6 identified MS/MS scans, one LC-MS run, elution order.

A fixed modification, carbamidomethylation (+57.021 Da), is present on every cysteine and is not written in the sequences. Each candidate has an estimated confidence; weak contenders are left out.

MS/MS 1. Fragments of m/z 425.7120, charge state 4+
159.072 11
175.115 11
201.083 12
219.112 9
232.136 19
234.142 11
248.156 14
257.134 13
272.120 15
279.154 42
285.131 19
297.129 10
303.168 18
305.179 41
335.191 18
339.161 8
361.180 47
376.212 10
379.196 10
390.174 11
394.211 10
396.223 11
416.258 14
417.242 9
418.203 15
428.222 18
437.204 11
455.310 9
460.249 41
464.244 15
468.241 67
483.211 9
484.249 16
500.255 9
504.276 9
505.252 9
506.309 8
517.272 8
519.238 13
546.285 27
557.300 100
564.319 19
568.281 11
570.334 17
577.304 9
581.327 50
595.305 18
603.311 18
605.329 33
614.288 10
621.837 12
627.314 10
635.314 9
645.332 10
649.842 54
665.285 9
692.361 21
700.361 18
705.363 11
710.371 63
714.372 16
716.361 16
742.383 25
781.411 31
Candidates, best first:
* DANTGDDRIGKPVEGR	99%
Ions assigned:
159.072 11 a2
175.115 11 y1
201.083 12 unknown
219.112 9 unknown
232.136 19 y2
234.142 11 unknown
248.156 14 unknown
257.134 13 unknown
272.120 15 unknown
279.154 42 y5++
285.131 19 unknown
297.129 10 unknown
303.168 18 unknown
305.179 41 unknown
335.191 18 unknown
339.161 8 unknown
361.180 47 y3
376.212 10 y10+++
379.196 10 y14++++
390.174 11 unknown
394.211 10 unknown
396.223 11 unknown
416.258 14 unknown
417.242 9 unknown
418.203 15 unknown
428.222 18 unknown
437.204 11 unknown
455.310 9 unknown
460.249 41 y4
464.244 15 unknown
468.241 67 unknown
483.211 9 unknown
484.249 16 unknown
500.255 9 unknown
504.276 9 unknown
505.252 9 y14+++
506.309 8 y9++
517.272 8 unknown
519.238 13 unknown
546.285 27 unknown
557.300 100 y5
564.319 19 unknown
568.281 11 unknown
570.334 17 unknown
577.304 9 unknown
581.327 50 unknown
595.305 18 unknown
603.311 18 unknown
605.329 33 unknown
614.288 10 unknown
621.837 12 unknown
627.314 10 unknown
635.314 9 unknown
645.332 10 unknown
649.842 54 y12++
665.285 9 unknown
692.361 21 unknown
700.361 18 y13++
705.363 11 unknown
710.371 63 unknown
714.372 16 unknown
716.361 16 unknown
742.383 25 unknown
781.411 31 unknown

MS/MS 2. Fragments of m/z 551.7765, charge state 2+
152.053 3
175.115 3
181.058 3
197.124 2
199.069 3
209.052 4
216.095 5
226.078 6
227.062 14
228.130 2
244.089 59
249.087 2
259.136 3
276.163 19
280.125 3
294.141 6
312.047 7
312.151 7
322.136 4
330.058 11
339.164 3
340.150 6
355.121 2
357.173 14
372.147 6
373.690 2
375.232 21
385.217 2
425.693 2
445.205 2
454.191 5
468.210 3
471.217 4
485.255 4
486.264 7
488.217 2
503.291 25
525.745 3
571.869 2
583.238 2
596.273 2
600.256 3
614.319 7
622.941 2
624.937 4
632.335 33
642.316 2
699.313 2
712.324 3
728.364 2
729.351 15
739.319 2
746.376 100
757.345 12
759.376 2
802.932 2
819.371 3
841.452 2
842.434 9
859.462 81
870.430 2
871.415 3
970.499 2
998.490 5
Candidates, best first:
* DQLNEQVTR	99%
Ions assigned:
152.053 3 unknown
175.115 3 y1
181.058 3 unknown
197.124 2 unknown
199.069 3 unknown
209.052 4 unknown
216.095 5 a2
226.078 6 b2-H2O
227.062 14 b2-NH3
228.130 2 LN internal
244.089 59 b2
249.087 2 unknown
259.136 3 y2-NH3
276.163 19 y2
280.125 3 unknown
294.141 6 unknown
312.047 7 unknown
312.151 7 unknown
322.136 4 unknown
330.058 11 unknown
339.164 3 b3-H2O
340.150 6 b3-NH3
355.121 2 unknown
357.173 14 b3
372.147 6 NEQ internal
373.690 2 y6++
375.232 21 y3
385.217 2 unknown
425.693 2 unknown
445.205 2 unknown
454.191 5 b4-NH3
468.210 3 unknown
471.217 4 b4
485.255 4 y8-H2O++
486.264 7 y4-NH3
488.217 2 unknown
503.291 25 y4
525.745 3 unknown
571.869 2 unknown
583.238 2 b5-NH3
596.273 2 unknown
600.256 3 b5
614.319 7 y5-H2O
622.941 2 unknown
624.937 4 unknown
632.335 33 y5
642.316 2 unknown
699.313 2 unknown
712.324 3 unknown
728.364 2 y6-H2O
729.351 15 y6-NH3
739.319 2 unknown
746.376 100 y6
757.345 12 unknown
759.376 2 unknown
802.932 2 unknown
819.371 3 unknown
841.452 2 y7-H2O
842.434 9 y7-NH3
859.462 81 y7
870.430 2 unknown
871.415 3 unknown
970.499 2 y8-NH3
998.490 5 unknown

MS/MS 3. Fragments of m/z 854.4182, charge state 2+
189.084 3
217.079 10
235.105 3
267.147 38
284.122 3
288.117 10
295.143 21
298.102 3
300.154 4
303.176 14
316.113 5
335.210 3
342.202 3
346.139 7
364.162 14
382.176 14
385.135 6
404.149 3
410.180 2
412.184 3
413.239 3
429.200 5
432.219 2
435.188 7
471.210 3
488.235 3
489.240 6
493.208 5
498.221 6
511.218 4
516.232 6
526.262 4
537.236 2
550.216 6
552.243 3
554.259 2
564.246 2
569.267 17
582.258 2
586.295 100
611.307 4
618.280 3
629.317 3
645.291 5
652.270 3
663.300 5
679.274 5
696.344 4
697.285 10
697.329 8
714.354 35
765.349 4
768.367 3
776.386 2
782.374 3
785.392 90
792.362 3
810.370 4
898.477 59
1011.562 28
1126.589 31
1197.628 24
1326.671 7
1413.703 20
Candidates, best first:
* FFSEADLLAQPGEGAR	99%
Ions assigned:
189.084 3 unknown
217.079 10 unknown
235.105 3 unknown
267.147 38 a2
284.122 3 PGE internal
288.117 10 SEA internal
295.143 21 b2
298.102 3 EAD-H2O internal
300.154 4 ADL internal
303.176 14 y3
316.113 5 EAD internal
335.210 3 unknown
342.202 3 DLL internal
346.139 7 unknown
364.162 14 b3-H2O
382.176 14 b3
385.135 6 unknown
404.149 3 unknown
410.180 2 unknown
412.184 3 QPGE internal
413.239 3 ADLL internal
429.200 5 EADL internal
432.219 2 y4
435.188 7 FSEA internal
471.210 3 unknown
488.235 3 unknown
489.240 6 y5
493.208 5 b4-H2O
498.221 6 unknown
511.218 4 b4
516.232 6 unknown
526.262 4 unknown
537.236 2 unknown
550.216 6 unknown
552.243 3 unknown
554.259 2 a5
564.246 2 b5-H2O
569.267 17 y6-NH3
582.258 2 b5
586.295 100 y6
611.307 4 unknown
618.280 3 unknown
629.317 3 unknown
645.291 5 unknown
652.270 3 unknown
663.300 5 unknown
679.274 5 b6-H2O
696.344 4 y7-H2O
697.285 10 b6
697.329 8 y7-NH3
714.354 35 y7
765.349 4 unknown
768.367 3 y8-NH3
776.386 2 unknown
782.374 3 a7
785.392 90 y8
792.362 3 b7-H2O
810.370 4 b7
898.477 59 y9
1011.562 28 y10
1126.589 31 y11
1197.628 24 y12
1326.671 7 y13
1413.703 20 y14

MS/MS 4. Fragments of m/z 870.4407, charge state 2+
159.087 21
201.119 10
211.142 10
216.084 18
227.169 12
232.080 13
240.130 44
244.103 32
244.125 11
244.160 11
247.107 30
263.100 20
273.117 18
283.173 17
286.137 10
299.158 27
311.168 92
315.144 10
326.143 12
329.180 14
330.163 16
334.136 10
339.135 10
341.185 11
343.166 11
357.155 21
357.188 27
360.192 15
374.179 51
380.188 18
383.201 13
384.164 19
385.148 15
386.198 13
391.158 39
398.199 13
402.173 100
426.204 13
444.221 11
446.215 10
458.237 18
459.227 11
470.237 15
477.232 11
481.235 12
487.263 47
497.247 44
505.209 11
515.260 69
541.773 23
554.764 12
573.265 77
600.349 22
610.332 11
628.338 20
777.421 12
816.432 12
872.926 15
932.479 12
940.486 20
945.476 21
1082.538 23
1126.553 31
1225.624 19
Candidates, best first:
* LGWSAVGEYVELFNR	90%
Ions assigned:
159.087 21 unknown
201.119 10 unknown
211.142 10 unknown
216.084 18 unknown
227.169 12 unknown
232.080 13 unknown
240.130 44 unknown
244.103 32 unknown
244.125 11 unknown
244.160 11 unknown
247.107 30 unknown
263.100 20 unknown
273.117 18 unknown
283.173 17 unknown
286.137 10 unknown
299.158 27 unknown
311.168 92 unknown
315.144 10 unknown
326.143 12 unknown
329.180 14 unknown
330.163 16 unknown
334.136 10 unknown
339.135 10 unknown
341.185 11 unknown
343.166 11 unknown
357.155 21 unknown
357.188 27 b3
360.192 15 unknown
374.179 51 unknown
380.188 18 unknown
383.201 13 unknown
384.164 19 unknown
385.148 15 unknown
386.198 13 unknown
391.158 39 unknown
398.199 13 unknown
402.173 100 unknown
426.204 13 unknown
444.221 11 b4
446.215 10 unknown
458.237 18 unknown
459.227 11 unknown
470.237 15 unknown
477.232 11 unknown
481.235 12 unknown
487.263 47 a5
497.247 44 b5-H2O
505.209 11 unknown
515.260 69 b5
541.773 23 unknown
554.764 12 y9-H2O++
573.265 77 unknown
600.349 22 unknown
610.332 11 unknown
628.338 20 unknown
777.421 12 y6
816.432 12 unknown
872.926 15 unknown
932.479 12 unknown
940.486 20 y7
945.476 21 unknown
1082.538 23 unknown
1126.553 31 y9
1225.624 19 y10

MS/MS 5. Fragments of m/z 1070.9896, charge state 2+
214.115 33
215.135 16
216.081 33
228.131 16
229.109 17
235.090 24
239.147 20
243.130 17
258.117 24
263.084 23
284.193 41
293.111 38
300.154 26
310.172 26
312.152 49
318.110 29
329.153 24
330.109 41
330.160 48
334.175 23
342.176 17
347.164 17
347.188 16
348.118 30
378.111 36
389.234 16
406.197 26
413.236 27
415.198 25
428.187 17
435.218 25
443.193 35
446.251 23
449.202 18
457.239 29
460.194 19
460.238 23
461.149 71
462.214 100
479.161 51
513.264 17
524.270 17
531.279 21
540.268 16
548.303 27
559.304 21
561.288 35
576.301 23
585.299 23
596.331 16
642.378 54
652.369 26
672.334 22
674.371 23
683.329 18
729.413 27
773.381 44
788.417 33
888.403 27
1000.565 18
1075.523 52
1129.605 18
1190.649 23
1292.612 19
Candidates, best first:
* MMDTIWAAFSVDTSQFYK	99%
Ions assigned:
214.115 33 unknown
215.135 16 unknown
216.081 33 unknown
228.131 16 unknown
229.109 17 unknown
235.090 24 a2
239.147 20 unknown
243.130 17 unknown
258.117 24 unknown
263.084 23 b2
284.193 41 unknown
293.111 38 unknown
300.154 26 unknown
310.172 26 y2
312.152 49 unknown
318.110 29 unknown
329.153 24 unknown
330.109 41 MDT-H2O internal
330.160 48 unknown
334.175 23 FSV internal
342.176 17 unknown
347.164 17 unknown
347.188 16 unknown
348.118 30 MDT internal
378.111 36 b3
389.234 16 unknown
406.197 26 unknown
413.236 27 unknown
415.198 25 unknown
428.187 17 unknown
435.218 25 unknown
443.193 35 unknown
446.251 23 unknown
449.202 18 FSVD internal
457.239 29 y3
460.194 19 unknown
460.238 23 unknown
461.149 71 b4-H2O
462.214 100 unknown
479.161 51 b4
513.264 17 unknown
524.270 17 unknown
531.279 21 unknown
540.268 16 unknown
548.303 27 unknown
559.304 21 unknown
561.288 35 unknown
576.301 23 unknown
585.299 23 y4
596.331 16 unknown
642.378 54 unknown
652.369 26 unknown
672.334 22 y5
674.371 23 unknown
683.329 18 unknown
729.413 27 unknown
773.381 44 y6
788.417 33 unknown
888.403 27 y7
1000.565 18 unknown
1075.523 52 unknown
1129.605 18 unknown
1190.649 23 unknown
1292.612 19 y11

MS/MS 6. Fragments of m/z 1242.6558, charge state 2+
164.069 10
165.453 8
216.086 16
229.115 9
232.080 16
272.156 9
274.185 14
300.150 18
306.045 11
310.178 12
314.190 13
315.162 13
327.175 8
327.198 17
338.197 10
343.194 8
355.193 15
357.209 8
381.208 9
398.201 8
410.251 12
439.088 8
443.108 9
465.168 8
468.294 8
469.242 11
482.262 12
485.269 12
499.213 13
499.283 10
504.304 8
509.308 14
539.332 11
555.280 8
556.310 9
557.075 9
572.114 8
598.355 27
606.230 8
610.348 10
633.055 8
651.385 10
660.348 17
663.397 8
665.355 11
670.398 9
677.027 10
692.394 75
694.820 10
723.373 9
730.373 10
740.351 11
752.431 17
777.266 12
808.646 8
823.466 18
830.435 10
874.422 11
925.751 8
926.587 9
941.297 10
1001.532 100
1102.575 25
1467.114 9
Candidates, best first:
* ATAVIAAATALGGEGGATPPDPLTAYK	90%
Ions assigned:
164.069 10 unknown
165.453 8 unknown
216.086 16 unknown
229.115 9 unknown
232.080 16 unknown
272.156 9 unknown
274.185 14 unknown
300.150 18 unknown
306.045 11 unknown
310.178 12 y2
314.190 13 unknown
315.162 13 unknown
327.175 8 unknown
327.198 17 unknown
338.197 10 unknown
343.194 8 b4
355.193 15 unknown
357.209 8 unknown
381.208 9 y3
398.201 8 unknown
410.251 12 unknown
439.088 8 unknown
443.108 9 unknown
465.168 8 unknown
468.294 8 unknown
469.242 11 unknown
482.262 12 y4
485.269 12 unknown
499.213 13 unknown
499.283 10 unknown
504.304 8 unknown
509.308 14 b6-H2O
539.332 11 unknown
555.280 8 unknown
556.310 9 unknown
557.075 9 unknown
572.114 8 unknown
598.355 27 b7
606.230 8 unknown
610.348 10 unknown
633.055 8 unknown
651.385 10 b8-H2O
660.348 17 unknown
663.397 8 unknown
665.355 11 unknown
670.398 9 unknown
677.027 10 unknown
692.394 75 y6
694.820 10 unknown
723.373 9 unknown
730.373 10 unknown
740.351 11 unknown
752.431 17 b9-H2O
777.266 12 unknown
808.646 8 unknown
823.466 18 b10-H2O
830.435 10 unknown
874.422 11 unknown
925.751 8 unknown
926.587 9 unknown
941.297 10 unknown
1001.532 100 y9
1102.575 25 y10
1467.114 9 unknown

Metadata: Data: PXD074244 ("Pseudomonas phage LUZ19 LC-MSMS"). Species: Pseudomonas phage LUZ19. Enzymatic digestion was performed using trypsin. Spectra were acquired on impact II.